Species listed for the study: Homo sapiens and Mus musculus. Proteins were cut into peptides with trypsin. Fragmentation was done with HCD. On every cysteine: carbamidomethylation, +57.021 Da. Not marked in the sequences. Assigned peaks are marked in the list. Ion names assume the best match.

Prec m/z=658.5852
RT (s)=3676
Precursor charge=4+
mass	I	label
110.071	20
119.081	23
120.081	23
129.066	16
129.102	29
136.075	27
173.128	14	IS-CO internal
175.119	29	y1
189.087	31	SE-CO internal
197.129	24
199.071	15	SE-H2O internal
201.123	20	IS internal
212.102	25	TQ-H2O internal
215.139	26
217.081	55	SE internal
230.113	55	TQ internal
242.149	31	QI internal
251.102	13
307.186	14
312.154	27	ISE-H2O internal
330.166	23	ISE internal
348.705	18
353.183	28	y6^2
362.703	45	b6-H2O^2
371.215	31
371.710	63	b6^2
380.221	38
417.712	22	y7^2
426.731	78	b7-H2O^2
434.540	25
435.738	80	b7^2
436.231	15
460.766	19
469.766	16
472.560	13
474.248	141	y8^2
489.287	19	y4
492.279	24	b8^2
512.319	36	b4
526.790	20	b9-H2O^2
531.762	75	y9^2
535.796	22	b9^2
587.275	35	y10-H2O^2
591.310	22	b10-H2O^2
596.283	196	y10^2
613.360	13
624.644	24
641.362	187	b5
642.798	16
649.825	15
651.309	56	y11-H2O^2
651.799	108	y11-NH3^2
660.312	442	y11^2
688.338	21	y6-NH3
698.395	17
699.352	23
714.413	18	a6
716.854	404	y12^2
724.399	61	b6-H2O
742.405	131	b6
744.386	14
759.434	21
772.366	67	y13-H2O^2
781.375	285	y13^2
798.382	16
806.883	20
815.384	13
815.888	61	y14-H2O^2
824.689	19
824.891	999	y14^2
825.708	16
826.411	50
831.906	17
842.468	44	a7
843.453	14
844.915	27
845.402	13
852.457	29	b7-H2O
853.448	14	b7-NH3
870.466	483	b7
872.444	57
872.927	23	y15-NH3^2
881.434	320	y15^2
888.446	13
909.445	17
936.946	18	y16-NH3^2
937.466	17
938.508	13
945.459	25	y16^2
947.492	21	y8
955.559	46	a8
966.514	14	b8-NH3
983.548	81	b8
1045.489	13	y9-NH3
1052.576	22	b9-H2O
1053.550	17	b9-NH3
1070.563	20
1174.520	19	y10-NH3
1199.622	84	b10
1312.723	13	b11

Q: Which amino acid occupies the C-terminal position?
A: Arginine, symbol R.

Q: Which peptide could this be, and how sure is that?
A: IRELETQISELQEDLESERASR
Assignment confidence: 0.99